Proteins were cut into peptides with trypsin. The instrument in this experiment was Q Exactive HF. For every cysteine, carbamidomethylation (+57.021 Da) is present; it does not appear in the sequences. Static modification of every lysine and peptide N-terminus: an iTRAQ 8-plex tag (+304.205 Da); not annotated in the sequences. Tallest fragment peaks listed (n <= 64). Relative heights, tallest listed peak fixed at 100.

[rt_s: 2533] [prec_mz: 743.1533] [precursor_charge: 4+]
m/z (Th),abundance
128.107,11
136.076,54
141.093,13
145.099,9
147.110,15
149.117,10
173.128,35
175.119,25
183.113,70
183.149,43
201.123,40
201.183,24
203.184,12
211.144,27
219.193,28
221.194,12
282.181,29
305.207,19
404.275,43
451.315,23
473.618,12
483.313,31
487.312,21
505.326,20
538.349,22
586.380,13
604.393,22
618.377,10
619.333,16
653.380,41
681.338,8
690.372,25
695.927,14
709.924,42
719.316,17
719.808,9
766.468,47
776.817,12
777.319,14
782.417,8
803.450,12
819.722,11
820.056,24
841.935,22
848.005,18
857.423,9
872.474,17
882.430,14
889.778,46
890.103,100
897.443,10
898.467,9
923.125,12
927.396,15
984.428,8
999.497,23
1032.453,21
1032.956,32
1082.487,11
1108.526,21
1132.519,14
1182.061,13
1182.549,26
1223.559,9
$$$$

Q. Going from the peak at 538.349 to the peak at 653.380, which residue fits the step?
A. The residue mass of aspartate (D) is 115.027, which matches the gap of 115.031.

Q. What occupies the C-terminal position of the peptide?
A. Lysine [K].

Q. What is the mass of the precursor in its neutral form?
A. 2968.584 Da; that is (m/z − 1.00728) times 4.

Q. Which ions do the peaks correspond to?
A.
y1 +K 451.315
y2 +S 538.349
y3 +D 653.380
y4 +E 782.417
y5 +D 897.443
b3^2+ +DLK 483.313
b7^2+ 709.924
b8^2+ +L 766.468
b9^2+ +Y 848.005
a2 505.326
Imm-Y 136.076

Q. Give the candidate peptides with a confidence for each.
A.
1) DLKPENLLYYSQDEDSK | almost certain, 99%
Probable second peptide in the scan: NAEAISINPESYETNIR (3+, m/z 742.38): y1 175.119, b3 619.333, b4 690.372, b5 803.450, y7 882.430, y9 1108.526